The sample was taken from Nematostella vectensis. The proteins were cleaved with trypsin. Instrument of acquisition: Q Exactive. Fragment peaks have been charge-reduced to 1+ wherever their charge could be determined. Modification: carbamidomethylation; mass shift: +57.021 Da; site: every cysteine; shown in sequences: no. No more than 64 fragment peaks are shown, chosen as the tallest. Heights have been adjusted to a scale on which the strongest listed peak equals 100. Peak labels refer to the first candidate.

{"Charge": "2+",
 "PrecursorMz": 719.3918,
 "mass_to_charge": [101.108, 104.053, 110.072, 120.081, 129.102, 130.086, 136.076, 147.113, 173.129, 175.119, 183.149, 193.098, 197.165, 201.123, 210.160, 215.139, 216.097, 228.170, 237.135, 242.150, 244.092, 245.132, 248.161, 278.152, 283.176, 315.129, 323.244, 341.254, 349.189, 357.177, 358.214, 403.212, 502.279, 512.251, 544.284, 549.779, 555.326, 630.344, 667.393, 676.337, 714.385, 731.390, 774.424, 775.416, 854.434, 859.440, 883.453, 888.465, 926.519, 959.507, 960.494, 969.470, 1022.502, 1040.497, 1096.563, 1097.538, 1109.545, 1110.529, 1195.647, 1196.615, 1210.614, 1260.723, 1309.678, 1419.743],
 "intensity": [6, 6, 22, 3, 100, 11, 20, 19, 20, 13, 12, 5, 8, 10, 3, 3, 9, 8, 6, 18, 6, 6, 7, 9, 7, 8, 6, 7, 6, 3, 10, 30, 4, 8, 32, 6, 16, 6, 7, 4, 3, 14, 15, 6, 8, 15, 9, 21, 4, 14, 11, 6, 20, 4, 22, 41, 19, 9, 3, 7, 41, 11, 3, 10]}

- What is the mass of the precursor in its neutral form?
  Evaluating 2 × (m/z − 1.00728) gives 1436.769 Da.

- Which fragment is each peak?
  129.102 (y1-H2O); 1210.614 (y12); 1097.538 (y11); 1022.502 (y10-H2O); 136.076 (immonium Y); 147.113 (y1); 242.150 (int IGA); 130.086 (y1-NH3); 278.152 (y2); 512.251 (y4); 315.129 (int GADA); 854.434 (y8); 228.170 (b2); 341.254 (b3); 101.108 (a1); 969.470 (y9); 323.244 (b3-H2O); 244.092 (int GAD); 349.189 (y3); 104.053 (immonium M); 1040.497 (y10); 926.519 (b10); 1309.678 (y13); 210.160 (b2-H2O); 357.177 (int IGAD)

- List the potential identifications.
  #1 KVIGADAGTLYAMK - 0.99

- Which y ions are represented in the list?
  y1, y2, y3, y4, y8, y9, y10, y11, y12 and y13.

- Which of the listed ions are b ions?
  b2, b3 and b10.

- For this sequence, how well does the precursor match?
  From the calculated m/z, 719.3921, an error of -0.5 ppm follows.